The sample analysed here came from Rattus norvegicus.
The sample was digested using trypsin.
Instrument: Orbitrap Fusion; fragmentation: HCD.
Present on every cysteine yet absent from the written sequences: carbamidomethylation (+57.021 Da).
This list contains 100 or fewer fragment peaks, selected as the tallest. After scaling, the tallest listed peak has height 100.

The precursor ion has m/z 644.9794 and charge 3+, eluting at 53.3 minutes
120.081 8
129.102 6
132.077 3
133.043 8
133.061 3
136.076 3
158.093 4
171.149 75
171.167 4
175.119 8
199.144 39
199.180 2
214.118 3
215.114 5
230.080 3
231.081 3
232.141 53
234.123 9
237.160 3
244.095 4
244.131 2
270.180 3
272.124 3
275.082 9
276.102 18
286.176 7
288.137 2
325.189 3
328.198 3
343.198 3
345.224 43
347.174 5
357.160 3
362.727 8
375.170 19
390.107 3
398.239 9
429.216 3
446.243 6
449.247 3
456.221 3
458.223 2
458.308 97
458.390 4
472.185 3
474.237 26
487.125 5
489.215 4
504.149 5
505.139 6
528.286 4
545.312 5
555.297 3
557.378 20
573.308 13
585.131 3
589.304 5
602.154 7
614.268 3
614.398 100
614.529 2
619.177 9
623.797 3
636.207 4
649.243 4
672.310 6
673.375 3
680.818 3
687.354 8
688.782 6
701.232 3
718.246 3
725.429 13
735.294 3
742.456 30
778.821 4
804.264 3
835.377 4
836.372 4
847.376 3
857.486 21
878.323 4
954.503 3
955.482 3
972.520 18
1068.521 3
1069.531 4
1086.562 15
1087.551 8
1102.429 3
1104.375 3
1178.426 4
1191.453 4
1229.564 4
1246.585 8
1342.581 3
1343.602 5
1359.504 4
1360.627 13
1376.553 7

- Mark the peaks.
  175.12 -> y1 +R, 232.14 -> y2 +G, 345.22 -> y3 +L, 458.31 -> y4 +L, 557.38 -> y5 +V, 614.40 -> y6 +G, 742.46 -> y7 +Q, 857.49 -> y8 +D, 972.52 -> y9 +D, 1086.56 -> y10 +N, 1246.59 -> y11 +C, 623.80 -> y11++, 1360.63 -> y12 +N, 680.82 -> y12++, 199.14 -> b2 +VV, 286.18 -> b3 +S, 343.20 -> b4 +G, 474.24 -> b5 +M, 573.31 -> b6 +V, 687.35 -> b7 +N, 847.38 -> b8 +C, 1376.55 -> b13, 158.09 -> y1-NH3, 215.11 -> y2-NH3, 328.20 -> y3-NH3, 725.43 -> y7-NH3, 954.50 -> y9-H2O, 955.48 -> y9-NH3, 1069.53 -> y10-NH3, 1229.56 -> y11-NH3, 1343.60 -> y12-NH3, 672.31 -> y12-NH3++, 325.19 -> b4-H2O, 555.30 -> b6-H2O, 171.15 -> a2, 446.24 -> a5, 545.31 -> a6, 214.12 -> internal VN, 244.10 -> internal DQ, 244.13 -> internal VSG, 270.18 -> internal GVL, 275.08 -> internal NC, 276.10 -> internal SGM, 288.14 -> internal GMV, 375.17 -> internal VSGM, 390.11 -> internal CND, 398.24 -> internal QGVL, 504.15 -> internal NCND, 505.14 -> internal CNDD, 133.04 -> Imm-C(cam)

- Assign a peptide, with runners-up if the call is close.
  VVSGMVNCNDDQGVLLGR (prob. 0.99)

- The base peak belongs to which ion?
  The m/z 614.398 peak is y6, meaning the last 6 residues (GVLLGR), charge 1+.

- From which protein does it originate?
  Protein-glutamine gamma-glutamyltransferase 2 (Tgm2, Q9WVJ6), residues 223 to 240.

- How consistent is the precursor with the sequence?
  From the calculated m/z, 644.9804, an error of -1.5 ppm follows.

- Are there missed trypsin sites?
  Count: 0.